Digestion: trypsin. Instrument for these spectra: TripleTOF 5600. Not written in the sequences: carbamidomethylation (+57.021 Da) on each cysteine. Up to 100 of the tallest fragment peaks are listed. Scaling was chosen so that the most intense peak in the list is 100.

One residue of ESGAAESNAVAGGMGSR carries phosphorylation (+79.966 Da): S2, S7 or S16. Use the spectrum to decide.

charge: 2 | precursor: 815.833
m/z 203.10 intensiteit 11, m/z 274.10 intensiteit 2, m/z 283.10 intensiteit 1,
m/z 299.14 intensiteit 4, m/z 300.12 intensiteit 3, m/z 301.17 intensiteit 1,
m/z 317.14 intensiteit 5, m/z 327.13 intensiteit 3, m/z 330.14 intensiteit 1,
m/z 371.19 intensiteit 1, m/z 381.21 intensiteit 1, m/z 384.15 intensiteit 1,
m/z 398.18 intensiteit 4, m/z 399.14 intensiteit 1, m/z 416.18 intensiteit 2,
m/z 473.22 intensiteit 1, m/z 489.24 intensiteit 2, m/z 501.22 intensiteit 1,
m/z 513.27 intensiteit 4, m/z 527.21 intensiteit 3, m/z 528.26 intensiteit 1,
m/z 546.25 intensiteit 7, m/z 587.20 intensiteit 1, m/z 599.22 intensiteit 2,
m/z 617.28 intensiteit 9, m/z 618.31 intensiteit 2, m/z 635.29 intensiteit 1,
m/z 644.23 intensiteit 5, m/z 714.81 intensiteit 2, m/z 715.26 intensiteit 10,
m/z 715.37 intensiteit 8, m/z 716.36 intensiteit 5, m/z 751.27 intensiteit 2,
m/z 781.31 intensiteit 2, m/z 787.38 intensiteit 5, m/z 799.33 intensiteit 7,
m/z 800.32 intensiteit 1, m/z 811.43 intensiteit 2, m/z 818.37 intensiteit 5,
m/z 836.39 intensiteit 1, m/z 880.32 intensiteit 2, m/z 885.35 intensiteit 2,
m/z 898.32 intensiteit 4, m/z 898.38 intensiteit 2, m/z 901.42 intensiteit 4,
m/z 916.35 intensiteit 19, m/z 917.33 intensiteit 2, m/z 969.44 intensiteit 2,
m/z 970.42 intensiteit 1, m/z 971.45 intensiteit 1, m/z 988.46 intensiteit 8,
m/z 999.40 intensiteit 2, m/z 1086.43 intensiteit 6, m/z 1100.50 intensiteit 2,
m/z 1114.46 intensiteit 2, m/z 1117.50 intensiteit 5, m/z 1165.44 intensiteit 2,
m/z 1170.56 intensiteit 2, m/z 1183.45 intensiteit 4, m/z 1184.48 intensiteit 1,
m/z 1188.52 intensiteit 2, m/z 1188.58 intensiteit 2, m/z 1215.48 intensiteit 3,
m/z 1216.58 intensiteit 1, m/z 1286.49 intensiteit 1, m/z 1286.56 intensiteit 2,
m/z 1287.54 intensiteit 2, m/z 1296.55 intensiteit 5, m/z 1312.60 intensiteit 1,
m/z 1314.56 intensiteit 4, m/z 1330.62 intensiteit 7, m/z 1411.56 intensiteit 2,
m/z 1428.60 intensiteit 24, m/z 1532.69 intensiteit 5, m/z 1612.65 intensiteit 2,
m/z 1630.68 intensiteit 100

The location is S16: ESGAAESNAVAGGMGS(ph)R. Ion(s) y6 at 644.23, y7 at 715.26 and y10 at 999.40: match for S16, no match for S7. The site that agrees with y6 at 644.23, y7 at 715.26 and y11 at 1086.43 is S16 and not S2.

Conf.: 0.99
Peak identities: 715.26 -> y7; 617.28 -> y7-H3PO4; 988.46 -> y11-H3PO4; 546.25 -> y6-H3PO4; 799.33 -> b9-H2O; 1086.43 -> y11; 644.23 -> y6; 1117.50 -> y12-H3PO4; 787.38 -> y9-H3PO4; 716.36 -> y8-H3PO4; 901.42 -> y10-H3PO4; 1215.48 -> y12; 327.13 -> b4-H2O; 527.21 -> b6-H2O; 898.38 -> b10-H2O; 1188.52 -> y13-H3PO4; 999.40 -> y10; 885.35 -> y9; 416.18 -> b5; 274.10 -> b3; 969.44 -> b11-H2O; 399.14 -> y3; 587.20 -> y5; 970.42 -> b11-NH3; 301.17 -> y3-H3PO4